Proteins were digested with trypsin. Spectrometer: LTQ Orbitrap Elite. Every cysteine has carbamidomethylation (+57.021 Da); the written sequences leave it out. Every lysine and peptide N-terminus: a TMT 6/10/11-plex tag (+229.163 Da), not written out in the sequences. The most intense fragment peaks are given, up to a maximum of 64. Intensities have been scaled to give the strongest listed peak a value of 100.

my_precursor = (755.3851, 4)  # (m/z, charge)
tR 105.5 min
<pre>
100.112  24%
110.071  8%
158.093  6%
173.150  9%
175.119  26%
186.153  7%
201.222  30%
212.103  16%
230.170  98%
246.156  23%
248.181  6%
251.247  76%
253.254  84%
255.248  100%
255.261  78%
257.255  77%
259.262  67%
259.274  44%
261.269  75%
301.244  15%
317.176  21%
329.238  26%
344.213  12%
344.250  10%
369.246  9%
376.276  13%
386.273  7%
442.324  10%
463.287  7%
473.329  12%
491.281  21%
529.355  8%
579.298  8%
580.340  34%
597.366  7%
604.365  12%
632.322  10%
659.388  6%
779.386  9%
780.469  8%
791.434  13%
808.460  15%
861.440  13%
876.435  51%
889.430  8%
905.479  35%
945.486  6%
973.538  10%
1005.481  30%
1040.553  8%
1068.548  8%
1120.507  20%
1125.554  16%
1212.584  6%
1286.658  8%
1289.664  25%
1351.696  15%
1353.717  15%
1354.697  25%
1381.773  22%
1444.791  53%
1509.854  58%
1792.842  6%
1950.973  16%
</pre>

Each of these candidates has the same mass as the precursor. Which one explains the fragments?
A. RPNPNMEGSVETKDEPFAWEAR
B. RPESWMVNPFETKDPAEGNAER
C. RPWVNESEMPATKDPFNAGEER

A, namely RPNPNMEGSVETKDEPFAWEAR. The b and y ion matches total 14 for A, 2 for B and 2 for C.

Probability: 99%
Peak identities: [(158.093, "y1-17"), (175.119, "y1"), (230.170, "whole tag"), (246.156, "y2"), (386.273, "b1"), (580.340, "b3-17"), (597.366, "b3"), (632.322, "y5"), (779.386, "y6"), (780.469, "a5"), (791.434, "b5-17"), (808.460, "b5"), (876.435, "y7"), (1005.481, "y8"), (1040.553, "a7"), (1068.548, "b7"), (1120.507, "y9"), (1125.554, "b8"), (1212.584, "b9"), (1950.973, "y15")]